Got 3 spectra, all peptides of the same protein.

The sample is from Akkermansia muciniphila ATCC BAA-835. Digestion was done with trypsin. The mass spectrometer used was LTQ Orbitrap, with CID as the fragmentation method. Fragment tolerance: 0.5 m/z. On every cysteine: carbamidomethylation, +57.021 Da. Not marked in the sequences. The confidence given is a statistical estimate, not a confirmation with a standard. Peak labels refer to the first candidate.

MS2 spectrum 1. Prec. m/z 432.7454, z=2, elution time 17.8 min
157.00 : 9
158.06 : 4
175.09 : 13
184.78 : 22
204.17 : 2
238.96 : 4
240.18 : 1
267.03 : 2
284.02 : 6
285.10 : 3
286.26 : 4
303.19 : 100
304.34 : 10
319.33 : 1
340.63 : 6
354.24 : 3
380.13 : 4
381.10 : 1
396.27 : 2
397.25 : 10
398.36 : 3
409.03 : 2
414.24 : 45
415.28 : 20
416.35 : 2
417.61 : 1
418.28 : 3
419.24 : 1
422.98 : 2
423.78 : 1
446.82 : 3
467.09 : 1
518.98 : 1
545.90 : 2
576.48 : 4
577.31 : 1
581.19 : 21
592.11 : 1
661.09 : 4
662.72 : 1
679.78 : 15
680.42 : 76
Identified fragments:
* 204.17 = y2 +GK
* 581.19 = y5 +YVD
* 680.42 = y6 +V
* 340.63 = y6++
* 397.25 = y7++ +I
* 184.78 = b2 +AI
* 284.02 = b3 +V
* 661.09 = b6 +YVD
* 157.00 = a2
Top candidate: AIVYVDGK, near certain, 99%

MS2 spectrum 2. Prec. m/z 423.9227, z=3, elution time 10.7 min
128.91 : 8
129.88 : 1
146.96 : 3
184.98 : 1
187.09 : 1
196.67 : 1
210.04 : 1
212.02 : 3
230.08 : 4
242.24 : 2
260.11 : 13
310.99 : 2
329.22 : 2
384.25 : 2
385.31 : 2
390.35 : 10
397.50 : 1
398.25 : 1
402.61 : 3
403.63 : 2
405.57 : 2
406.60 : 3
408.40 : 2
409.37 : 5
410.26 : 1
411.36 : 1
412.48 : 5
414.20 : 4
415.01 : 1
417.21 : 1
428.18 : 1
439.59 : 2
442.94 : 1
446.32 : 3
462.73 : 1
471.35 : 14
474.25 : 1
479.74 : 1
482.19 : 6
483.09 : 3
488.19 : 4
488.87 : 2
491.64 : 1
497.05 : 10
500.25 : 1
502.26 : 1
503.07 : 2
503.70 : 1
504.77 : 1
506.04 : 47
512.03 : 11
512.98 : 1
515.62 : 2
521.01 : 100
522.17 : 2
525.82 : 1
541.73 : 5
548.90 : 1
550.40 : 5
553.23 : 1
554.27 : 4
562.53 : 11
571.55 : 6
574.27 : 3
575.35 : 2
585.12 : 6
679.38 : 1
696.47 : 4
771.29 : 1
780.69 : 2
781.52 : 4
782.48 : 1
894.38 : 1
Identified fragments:
* 146.96 = y1 +K
* 260.11 = y2 +L
* 446.32 = y4 +GE
* 574.27 = y5 +K
* 414.20 = y8++ +GPV
* 471.35 = y9++ +N
* 521.01 = y10++ +V
* 390.35 = y11+++ +K
* 230.08 = b2 +TK
* 329.22 = b3 +V
* 696.47 = b7
* 506.04 = b10++ +KGE
* 562.53 = b11++ +L
* 512.03 = y10-H2O++
* 212.02 = b2-H2O
* 482.19 = b5-H2O
* 497.05 = b10-H2O++
Top candidate: TKVNGPVKGELK, near certain, 99%

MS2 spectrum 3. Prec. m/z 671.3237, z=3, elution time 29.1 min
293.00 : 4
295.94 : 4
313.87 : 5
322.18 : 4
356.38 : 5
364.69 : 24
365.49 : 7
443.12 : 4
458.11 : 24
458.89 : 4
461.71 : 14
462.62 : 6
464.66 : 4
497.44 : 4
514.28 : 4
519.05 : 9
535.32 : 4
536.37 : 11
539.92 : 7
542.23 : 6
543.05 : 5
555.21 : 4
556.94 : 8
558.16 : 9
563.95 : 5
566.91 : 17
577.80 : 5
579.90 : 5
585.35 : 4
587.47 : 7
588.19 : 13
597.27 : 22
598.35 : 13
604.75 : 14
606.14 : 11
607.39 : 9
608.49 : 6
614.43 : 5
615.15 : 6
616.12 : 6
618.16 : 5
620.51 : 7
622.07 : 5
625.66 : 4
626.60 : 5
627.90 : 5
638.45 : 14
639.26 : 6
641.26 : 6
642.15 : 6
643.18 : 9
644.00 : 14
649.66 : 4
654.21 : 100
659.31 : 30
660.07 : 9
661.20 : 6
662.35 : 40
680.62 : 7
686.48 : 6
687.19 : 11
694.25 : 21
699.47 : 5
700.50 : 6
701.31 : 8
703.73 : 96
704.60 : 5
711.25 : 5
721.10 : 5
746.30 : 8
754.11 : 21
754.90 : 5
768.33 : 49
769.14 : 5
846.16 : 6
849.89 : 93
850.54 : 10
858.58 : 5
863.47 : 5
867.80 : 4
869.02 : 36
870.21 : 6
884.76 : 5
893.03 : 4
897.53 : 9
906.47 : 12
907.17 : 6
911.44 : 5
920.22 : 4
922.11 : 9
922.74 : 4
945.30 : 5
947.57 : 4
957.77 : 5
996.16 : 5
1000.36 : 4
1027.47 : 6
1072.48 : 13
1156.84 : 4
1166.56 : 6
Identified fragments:
* 322.18 = y2 +FR
* 536.37 = y4 +DV
* 607.39 = y5 +A
* 754.11 = y6 +M[Oxidation]
* 922.11 = y8 +PA
* 461.71 = y8++
* 597.27 = y10++ +RD
* 654.21 = y11++ +N
* 768.33 = y13++ +EV
* 849.89 = y14++ +Y
* 566.91 = y14+++
* 906.47 = y15++ +I
* 604.75 = y15+++
* 606.14 = b5
* 897.53 = y15-H2O++
* 687.19 = b6-H2O
* 1072.48 = b9-H2O
* 694.25 = b12-H2O++
* 519.05 = y9++ or y4-NH3
* 588.19 = b5-H2O or y10-H2O++
* 703.73 = y12++ or b12++
Top candidate: EAIYEVNRDPAM[Oxidation]ADVFR, near certain, 99%

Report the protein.
Beta-galactosidase (Amuc_1686, B2UM60).

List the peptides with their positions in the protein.
TKVNGPVKGELK (415-426), AIVYVDGK (434-441), EAIYEVNRDPAMADVFR (606-622).

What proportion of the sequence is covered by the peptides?
37 of 780 residues, which is 5%.